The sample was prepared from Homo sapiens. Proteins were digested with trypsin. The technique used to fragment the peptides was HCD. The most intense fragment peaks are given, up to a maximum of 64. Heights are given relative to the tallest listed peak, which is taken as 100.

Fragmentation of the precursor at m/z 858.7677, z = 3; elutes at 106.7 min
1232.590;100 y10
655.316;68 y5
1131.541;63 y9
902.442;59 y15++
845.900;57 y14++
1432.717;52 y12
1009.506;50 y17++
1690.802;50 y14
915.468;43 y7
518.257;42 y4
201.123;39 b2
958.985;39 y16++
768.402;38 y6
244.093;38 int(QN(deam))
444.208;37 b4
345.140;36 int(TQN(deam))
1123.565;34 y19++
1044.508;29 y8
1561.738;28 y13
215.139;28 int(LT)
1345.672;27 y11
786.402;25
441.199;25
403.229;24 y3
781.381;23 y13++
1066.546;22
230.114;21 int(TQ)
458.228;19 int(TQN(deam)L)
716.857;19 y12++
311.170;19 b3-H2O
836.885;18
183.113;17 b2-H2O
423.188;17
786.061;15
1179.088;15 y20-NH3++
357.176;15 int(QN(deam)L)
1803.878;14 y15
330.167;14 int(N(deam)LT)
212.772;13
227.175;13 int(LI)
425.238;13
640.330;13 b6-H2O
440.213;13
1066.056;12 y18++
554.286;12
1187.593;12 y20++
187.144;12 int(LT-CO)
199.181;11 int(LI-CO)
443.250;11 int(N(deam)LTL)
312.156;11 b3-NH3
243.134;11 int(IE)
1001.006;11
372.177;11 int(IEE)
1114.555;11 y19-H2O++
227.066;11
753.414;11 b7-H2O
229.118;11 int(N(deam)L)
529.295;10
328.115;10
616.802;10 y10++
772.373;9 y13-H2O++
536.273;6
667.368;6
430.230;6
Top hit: VTQN(deam)LTLIEESLTSEFIHDIDR (85%); alternatively VTQ(deam)NLTLIEESLTSEFIHDIDR (15%)
Chemical formula: C112H180N28O41; Error: -1.9 ppm; Matched intensity: 85%; Cleavages seen: 18 of 21; Observed mass: 2573.281 Da; Stretches of unproven order: V1-T2, I20-R22